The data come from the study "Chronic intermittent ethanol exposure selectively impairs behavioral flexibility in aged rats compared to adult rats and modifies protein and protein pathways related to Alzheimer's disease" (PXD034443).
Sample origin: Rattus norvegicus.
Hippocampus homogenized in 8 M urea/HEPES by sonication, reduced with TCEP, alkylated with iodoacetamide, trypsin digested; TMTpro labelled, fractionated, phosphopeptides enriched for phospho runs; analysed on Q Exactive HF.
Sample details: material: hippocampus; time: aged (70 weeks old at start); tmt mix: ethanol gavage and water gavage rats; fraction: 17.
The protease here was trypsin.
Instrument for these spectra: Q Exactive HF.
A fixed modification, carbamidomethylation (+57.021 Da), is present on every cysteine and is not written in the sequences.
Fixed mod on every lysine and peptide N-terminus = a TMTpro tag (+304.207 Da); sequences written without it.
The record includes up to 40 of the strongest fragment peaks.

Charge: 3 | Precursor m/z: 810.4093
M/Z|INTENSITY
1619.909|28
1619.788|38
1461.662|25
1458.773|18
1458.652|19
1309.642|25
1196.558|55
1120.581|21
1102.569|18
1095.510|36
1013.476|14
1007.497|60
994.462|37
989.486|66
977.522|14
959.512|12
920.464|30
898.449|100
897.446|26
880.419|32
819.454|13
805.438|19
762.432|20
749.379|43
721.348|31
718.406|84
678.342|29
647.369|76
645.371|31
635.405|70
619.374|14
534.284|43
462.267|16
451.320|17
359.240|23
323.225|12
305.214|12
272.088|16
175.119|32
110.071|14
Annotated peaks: 175.119 is y1 | 305.214 is intact tag | 462.267 is y4 | 534.284 is b2 | 619.374 is a3 | 647.369 is b3 | 678.342 is y6 | 718.406 is b4 | 749.379 is y7 | 805.438 is b5 | 880.419 is y8 | 920.464 is b6 | 989.486 is b7-H2O | 994.462 is y9 | 1007.497 is b7 | 1095.510 is y10 | 1102.569 is b8-H2O | 1120.581 is b8 | 1196.558 is y11 | 1309.642 is y12
First choice: DNIASDSLLTTNMASESTVR (high, 99%)
Calculated monoisotopic mass: 2428.2076 Da | Mass error: -0.6 ppm | Share of listed intensity explained: 58% | Backbone bonds with an ion: 15 of 19 | From protein: WD repeat-containing protein 44 (Wdr44, Q9R037) | Protein positions: 271-290 | Protein's organism: Rattus norvegicus | Precursor neutral mass: 2428.206 Da | Residues the ladder does not order: D1-N2, S15-E16, S17-V19